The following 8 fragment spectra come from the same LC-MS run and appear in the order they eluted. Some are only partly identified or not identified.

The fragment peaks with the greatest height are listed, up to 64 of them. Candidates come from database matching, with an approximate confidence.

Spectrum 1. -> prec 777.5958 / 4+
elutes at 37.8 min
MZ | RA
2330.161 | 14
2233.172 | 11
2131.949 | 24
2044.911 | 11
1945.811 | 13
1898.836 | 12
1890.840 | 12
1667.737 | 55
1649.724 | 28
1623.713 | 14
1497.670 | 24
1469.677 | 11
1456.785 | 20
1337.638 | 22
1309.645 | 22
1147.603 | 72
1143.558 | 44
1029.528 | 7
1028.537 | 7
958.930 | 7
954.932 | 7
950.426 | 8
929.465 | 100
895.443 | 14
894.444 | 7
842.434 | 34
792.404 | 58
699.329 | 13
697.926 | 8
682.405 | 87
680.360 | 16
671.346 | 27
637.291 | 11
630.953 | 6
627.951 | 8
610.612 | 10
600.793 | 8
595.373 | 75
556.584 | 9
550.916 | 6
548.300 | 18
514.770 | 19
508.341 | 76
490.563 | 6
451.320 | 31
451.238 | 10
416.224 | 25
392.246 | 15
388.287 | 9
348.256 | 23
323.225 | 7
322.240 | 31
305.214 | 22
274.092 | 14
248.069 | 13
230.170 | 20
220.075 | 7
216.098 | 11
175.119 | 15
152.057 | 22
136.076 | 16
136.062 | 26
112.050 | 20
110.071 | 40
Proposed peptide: (+304.21)-SPTSDHVN(+0.98)GHC(+57.02)T(+79.97)SPTSQSC(+57.02)SSGK(+304.21) 0.90
Chemical formula: C109[13C]14H198N33[15N]4O50PS2; Monoisotopic mass: 3106.3618 Da; Share of listed intensity explained: 56%; Taxon: Rattus norvegicus; Residues whose order the peaks leave open: P2-D5, T12-S18
Peaks accounted for:
110.071 → imm H
216.098 → internal-SQ
220.075 → internal-SC(+57.02)-CO
248.069 → internal-SC(+57.02)
305.214 → whole tag
392.246 → b(1)
451.320 → y(1)
508.341 → y(2)
514.770 → b(7)²⁺
595.373 → y(3)
600.793 → b(9)²⁺
637.291 → internal-PTSDHV
682.405 → y(4)
792.404 → b(5)
842.434 → y(5)
929.465 → b(6)
1028.537 → b(7)
1143.558 → b(8)
1309.645 → a(10)
1337.638 → b(10)
1469.677 → a(11)
1497.670 → b(11)
1667.737 → b(13)-H3PO4
1945.811 → b(15)-H2O

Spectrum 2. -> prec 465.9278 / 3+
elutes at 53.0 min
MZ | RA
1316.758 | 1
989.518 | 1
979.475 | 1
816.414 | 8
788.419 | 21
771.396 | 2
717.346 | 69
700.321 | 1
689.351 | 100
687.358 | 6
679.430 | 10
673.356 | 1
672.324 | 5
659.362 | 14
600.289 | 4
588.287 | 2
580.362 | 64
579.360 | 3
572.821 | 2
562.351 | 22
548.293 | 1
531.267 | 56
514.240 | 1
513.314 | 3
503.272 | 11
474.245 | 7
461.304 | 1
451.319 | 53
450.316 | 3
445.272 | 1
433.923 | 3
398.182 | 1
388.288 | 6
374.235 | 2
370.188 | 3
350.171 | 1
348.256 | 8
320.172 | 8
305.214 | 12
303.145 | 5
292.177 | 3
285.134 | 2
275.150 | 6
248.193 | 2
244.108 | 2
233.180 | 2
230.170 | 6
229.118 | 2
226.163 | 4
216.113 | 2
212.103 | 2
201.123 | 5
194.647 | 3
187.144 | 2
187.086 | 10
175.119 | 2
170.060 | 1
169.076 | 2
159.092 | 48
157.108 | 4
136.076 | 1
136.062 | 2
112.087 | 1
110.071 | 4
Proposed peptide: RYPGGWVEK(+304.21) 0.99
Chemical formula: C59[13C]7H99N15[15N]2O16; Monoisotopic mass: 1394.7631 Da; Share of listed intensity explained: 81%; Residues whose order the peaks leave open: R1-Y2, P3-G4
Peaks accounted for:
112.087 → imm R-NH3
136.076 → imm Y
159.092 → imm W
201.123 → internal-VE-CO
212.103 → internal-PGG
216.113 → internal-GW-CO
226.163 → y(1)²⁺
229.118 → internal-VE
244.108 → internal-GW
292.177 → a(2)
303.145 → b(2)-NH3
305.214 → whole tag
320.172 → b(2)
350.171 → b(6)-H2O²⁺
398.182 → internal-PGGW
451.319 → y(1)
474.245 → b(4)
503.272 → a(5)
514.240 → b(5)-NH3
531.267 → b(5)
562.351 → y(2)-H2O
580.362 → y(2)
679.430 → y(3)
689.351 → a(6)
700.321 → b(6)-NH3
717.346 → b(6)
788.419 → a(7)
816.414 → b(7)

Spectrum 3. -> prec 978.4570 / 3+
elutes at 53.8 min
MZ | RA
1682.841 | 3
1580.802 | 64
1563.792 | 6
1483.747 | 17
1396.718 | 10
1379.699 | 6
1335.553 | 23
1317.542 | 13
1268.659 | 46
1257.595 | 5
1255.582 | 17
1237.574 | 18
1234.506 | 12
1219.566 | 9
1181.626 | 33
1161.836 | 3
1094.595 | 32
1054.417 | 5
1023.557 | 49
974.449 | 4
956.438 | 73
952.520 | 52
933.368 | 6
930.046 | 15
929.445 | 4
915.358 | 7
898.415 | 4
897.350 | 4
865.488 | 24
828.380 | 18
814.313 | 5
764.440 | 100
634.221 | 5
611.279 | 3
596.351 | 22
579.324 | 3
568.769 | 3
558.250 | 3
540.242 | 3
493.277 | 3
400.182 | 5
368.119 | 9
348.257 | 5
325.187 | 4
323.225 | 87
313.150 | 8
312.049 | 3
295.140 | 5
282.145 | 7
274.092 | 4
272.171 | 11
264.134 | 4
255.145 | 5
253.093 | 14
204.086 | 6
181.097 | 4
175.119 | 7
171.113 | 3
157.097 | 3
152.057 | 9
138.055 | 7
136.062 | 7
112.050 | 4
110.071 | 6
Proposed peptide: (+304.21)-N(+0.98)HDSSQPT(+79.97)TPSQSSAASTPAPNLPR 0.85
Chemical formula: C112[13C]7H191N34[15N]2O48P; Monoisotopic mass: 2932.3525 Da; Share of listed intensity explained: 70%; Taxon: Rattus norvegicus; Residues whose order the peaks leave open: N1-Q6, P7-T9, P19-A20, P21-L23
Peaks accounted for:
110.071 → imm H
175.119 → y(1)
253.093 → internal-HD
255.145 → y(2)-NH3
272.171 → y(2)
295.140 → internal-SQP-H2O
313.150 → internal-SQP
325.187 → internal-PNL
400.182 → internal-SSQP
493.277 → internal-PAPNL
558.250 → internal-PSQSSA
579.324 → y(5)-NH3
596.351 → y(5)
764.440 → y(7)
828.380 → b(5)-H2O
865.488 → y(8)
952.520 → y(9)
956.438 → b(6)-H2O
974.449 → b(6)
1023.557 → y(10)
1094.595 → y(11)
1181.626 → y(12)
1234.506 → b(8)-H2O
1255.582 → b(9)-H3PO4
1268.659 → y(13)
1335.553 → b(9)-H2O
1379.699 → y(14)-NH3
1396.718 → y(14)
1483.747 → y(15)
1580.802 → y(16)

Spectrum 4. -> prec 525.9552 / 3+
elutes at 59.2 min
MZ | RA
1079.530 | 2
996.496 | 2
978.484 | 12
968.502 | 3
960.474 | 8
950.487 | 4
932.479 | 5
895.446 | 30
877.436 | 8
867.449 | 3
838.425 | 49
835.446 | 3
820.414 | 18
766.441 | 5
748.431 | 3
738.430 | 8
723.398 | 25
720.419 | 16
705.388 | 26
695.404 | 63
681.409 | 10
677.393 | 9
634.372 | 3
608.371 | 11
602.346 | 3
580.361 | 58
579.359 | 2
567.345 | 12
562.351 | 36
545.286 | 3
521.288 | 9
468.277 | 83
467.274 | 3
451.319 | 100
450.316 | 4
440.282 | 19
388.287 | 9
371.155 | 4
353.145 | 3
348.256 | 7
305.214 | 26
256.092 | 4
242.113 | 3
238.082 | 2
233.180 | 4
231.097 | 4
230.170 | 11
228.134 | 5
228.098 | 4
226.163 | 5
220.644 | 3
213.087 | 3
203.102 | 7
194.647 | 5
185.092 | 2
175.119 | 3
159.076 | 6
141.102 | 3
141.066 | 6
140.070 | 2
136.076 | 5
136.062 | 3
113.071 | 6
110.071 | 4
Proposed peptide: (+304.21)-YVS(-18.01)SDGTEK(+304.21) 0.45; (+304.21)-YVSS(-18.01)DGTEK(+304.21) 0.45
Positional isomers that this scan does not fully resolve.
Peaks accounted for, assuming the first:
136.076 → imm Y
141.066 → internal-GT-H2O
159.076 → internal-GT
203.102 → internal-TE-CO
213.087 → internal-TE-H2O
226.163 → y(1)²⁺
231.097 → internal-TE
305.214 → whole tag
371.155 → internal-VS(-18.01)SD
440.282 → a(1)
451.319 → y(1)
468.277 → b(1)
562.351 → y(2)-H2O
567.345 → b(2)
580.361 → y(2)
608.371 → a(3)
681.409 → y(3)
695.404 → a(4)
705.388 → b(4)-H2O
720.419 → y(4)-H2O
723.398 → b(4)
738.430 → y(4)
820.414 → b(5)-H2O
835.446 → y(5)-H2O
838.425 → b(5)
867.449 → a(6)
877.436 → b(6)-H2O
895.446 → b(6)
968.502 → a(7)
978.484 → b(7)-H2O
996.496 → b(7)

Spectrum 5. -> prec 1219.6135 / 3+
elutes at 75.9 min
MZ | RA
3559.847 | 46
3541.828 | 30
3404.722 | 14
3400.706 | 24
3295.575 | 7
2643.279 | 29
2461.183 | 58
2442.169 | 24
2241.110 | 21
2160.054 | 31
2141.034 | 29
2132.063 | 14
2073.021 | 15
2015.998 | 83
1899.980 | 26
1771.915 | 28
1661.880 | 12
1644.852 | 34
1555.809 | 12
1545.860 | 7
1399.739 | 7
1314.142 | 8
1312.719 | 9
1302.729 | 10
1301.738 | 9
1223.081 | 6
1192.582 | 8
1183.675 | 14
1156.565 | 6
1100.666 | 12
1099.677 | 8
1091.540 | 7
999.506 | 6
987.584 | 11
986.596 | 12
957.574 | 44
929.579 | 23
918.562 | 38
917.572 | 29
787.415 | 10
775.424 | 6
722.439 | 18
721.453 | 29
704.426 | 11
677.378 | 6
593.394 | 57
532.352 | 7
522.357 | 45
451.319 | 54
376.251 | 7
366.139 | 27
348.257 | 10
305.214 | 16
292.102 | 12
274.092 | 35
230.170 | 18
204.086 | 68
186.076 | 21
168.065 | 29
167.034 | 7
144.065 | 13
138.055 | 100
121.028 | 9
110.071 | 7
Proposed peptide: (+304.21)-ARPSQLPEQ(+0.98)SSSAQQNGSVS(+79.97)DISPVQAAK(+304.21) 0.85
Chemical formula: C138[13C]14H253N40[15N]4O57P; Monoisotopic mass: 3655.8340 Da; Share of listed intensity explained: 38%; Residues whose order the peaks leave open: P3-L6, P7-E8, Q14-S23, P24-V25
Peaks accounted for:
305.214 → whole tag
348.257 → a(1)
376.251 → b(1)
451.319 → y(1)
522.357 → y(2)
532.352 → b(2)
593.394 → y(3)
704.426 → y(4)-NH3
721.453 → y(4)
787.415 → b(12)²⁺
917.572 → y(6)
929.579 → a(6)
957.574 → b(6)
986.596 → y(7)-H2O
987.584 → y(7)-NH3
1099.677 → y(8)-H2O
1100.666 → y(8)-NH3
1183.675 → b(8)
1301.738 → y(10)-H3PO4
1312.719 → b(9)
1399.739 → b(10)
1555.809 → b(12)-H2O
1644.852 → b(13)
2141.034 → b(18)-H2O
2241.110 → b(19)-NH3
2442.169 → b(21)-H3PO4

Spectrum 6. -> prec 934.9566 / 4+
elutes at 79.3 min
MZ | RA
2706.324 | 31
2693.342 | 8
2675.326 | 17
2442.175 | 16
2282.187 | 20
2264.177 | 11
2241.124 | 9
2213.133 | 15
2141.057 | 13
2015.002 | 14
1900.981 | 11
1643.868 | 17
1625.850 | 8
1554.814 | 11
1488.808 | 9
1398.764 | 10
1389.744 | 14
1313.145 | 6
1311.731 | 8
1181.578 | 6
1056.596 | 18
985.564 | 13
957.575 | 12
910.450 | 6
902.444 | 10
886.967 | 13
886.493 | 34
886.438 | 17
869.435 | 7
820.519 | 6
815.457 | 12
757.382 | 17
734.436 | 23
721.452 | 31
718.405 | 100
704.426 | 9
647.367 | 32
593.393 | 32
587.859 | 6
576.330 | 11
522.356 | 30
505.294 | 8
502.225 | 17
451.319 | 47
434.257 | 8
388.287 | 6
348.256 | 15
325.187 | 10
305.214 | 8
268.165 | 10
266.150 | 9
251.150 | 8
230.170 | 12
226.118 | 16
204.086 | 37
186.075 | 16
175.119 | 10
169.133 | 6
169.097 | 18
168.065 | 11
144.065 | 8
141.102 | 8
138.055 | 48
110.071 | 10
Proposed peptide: (+304.21)-ARPSQLPEQSSSAQQN(+0.98)GS(+79.97)VS(+79.97)DISPVQAAK(+304.21) 0.55; (+304.21)-ARPSQLPEQSSSAQ(+0.98)QNGS(+79.97)VS(+79.97)DISPVQAAK(+304.21) 0.25
Peaks accounted for, assuming the first:
305.214 → whole tag
325.187 → internal-PVQ
348.256 → a(1)
451.319 → y(1)
522.356 → y(2)
593.393 → y(3)
647.367 → b(9)-H2O²⁺
704.426 → y(4)-NH3
721.452 → y(4)
820.519 → y(5)
957.575 → b(6)
1311.731 → b(9)
1398.764 → b(10)
1554.814 → b(12)-H2O
1625.850 → b(13)-H2O
1643.868 → b(13)
2015.002 → b(16)
2141.057 → b(18)-H3PO4

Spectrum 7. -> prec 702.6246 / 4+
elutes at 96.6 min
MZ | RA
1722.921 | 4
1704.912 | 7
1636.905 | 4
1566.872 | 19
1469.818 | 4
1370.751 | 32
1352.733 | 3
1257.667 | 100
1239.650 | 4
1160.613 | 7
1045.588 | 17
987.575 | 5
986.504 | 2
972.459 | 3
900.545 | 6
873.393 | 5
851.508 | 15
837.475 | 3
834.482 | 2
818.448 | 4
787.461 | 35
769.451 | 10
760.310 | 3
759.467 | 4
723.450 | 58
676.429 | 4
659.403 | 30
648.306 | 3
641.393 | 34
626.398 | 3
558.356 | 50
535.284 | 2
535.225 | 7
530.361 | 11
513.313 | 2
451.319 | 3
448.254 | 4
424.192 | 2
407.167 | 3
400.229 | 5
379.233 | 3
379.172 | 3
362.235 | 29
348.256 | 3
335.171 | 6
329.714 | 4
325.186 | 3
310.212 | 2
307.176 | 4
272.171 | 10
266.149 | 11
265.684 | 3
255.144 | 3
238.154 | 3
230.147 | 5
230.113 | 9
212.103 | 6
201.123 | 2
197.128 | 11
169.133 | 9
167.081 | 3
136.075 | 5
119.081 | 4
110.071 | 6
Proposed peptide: (+304.21)-GPVTQLSS(+79.97)SPVLPN(+0.98)GHQPLLQPR 0.90
Chemical formula: C115[13C]7H201N32[15N]2O39P; Monoisotopic mass: 2806.4703 Da; Share of listed intensity explained: 83%; Residues whose order the peaks leave open: P2-V3, S8-S9, G15-H16, P22-R23
Peaks accounted for:
110.071 → imm H
169.133 → internal-PV-CO
197.128 → internal-PV
201.123 → internal-VT
212.103 → internal-TQ-H2O
230.113 → internal-TQ
255.144 → y(2)-NH3
272.171 → y(2)
310.212 → internal-PVL
362.235 → b(1)
400.229 → y(3)
407.167 → internal-PN(+0.98)GH
513.313 → y(4)
530.361 → a(3)
535.225 → internal-PN(+0.98)GHQ
558.356 → b(3)
626.398 → y(5)
641.393 → b(4)-H2O
659.403 → b(4)
723.450 → y(6)
759.467 → a(5)
769.451 → b(5)-H2O
787.461 → b(5)
818.448 → y(15)-H2O²⁺
834.482 → y(7)-NH3
851.508 → y(7)
900.545 → b(6)
987.575 → b(7)
1045.588 → y(9)
1160.613 → y(10)
1257.667 → y(11)
1370.751 → y(12)
1469.818 → y(13)
1566.872 → y(14)
1722.921 → y(16)-H3PO4

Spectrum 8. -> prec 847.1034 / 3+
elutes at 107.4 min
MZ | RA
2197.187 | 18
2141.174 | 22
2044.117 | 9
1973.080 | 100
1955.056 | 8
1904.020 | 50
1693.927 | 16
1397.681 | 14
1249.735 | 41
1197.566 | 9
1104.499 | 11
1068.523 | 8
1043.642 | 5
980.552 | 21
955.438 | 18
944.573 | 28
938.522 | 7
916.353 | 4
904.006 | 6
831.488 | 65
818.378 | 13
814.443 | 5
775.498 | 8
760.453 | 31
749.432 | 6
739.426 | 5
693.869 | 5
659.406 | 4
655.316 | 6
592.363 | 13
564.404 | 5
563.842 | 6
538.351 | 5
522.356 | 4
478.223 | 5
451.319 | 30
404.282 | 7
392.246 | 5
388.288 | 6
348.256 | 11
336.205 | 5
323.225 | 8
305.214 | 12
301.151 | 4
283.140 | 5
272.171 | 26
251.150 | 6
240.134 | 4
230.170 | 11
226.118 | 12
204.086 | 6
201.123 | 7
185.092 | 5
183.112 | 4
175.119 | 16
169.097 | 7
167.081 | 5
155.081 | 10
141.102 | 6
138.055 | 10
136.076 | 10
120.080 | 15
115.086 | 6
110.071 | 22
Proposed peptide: (+304.21)-SLSPAAIVTVELHYEQGS(+79.97)PR picked at isotope +1 0.98
Chemical formula: C103[13C]7H178N27[15N]2O37P; Monoisotopic mass: 2537.2852 Da; Share of listed intensity explained: 37%; Taxon: Rattus norvegicus; Residues whose order the peaks leave open: L2-S3, P4-A5, T9-H13, Y14-S18
Peaks accounted for:
110.071 → imm H
136.076 → imm Y
175.119 → y(1)
240.134 → internal-PAA
272.171 → y(2)
305.214 → whole tag
392.246 → b(1)
478.223 → y(8)-H3PO4²⁺
592.363 → b(3)
655.316 → y(6)-H3PO4
760.453 → b(5)
818.378 → y(7)-H3PO4
831.488 → b(6)
916.353 → y(7)
944.573 → b(7)
955.438 → y(8)-H3PO4
1043.642 → b(8)
1068.523 → y(9)-H3PO4
1197.566 → y(10)-H3PO4
1397.681 → y(12)-H3PO4

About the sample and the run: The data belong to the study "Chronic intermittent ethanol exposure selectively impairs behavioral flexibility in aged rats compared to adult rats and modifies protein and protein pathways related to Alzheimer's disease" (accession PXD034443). The analysed material came from Rattus norvegicus. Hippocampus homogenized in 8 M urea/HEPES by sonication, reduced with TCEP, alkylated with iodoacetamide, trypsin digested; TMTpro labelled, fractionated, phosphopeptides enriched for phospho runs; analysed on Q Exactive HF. Protease: trypsin. MS instrument: Q Exactive HF.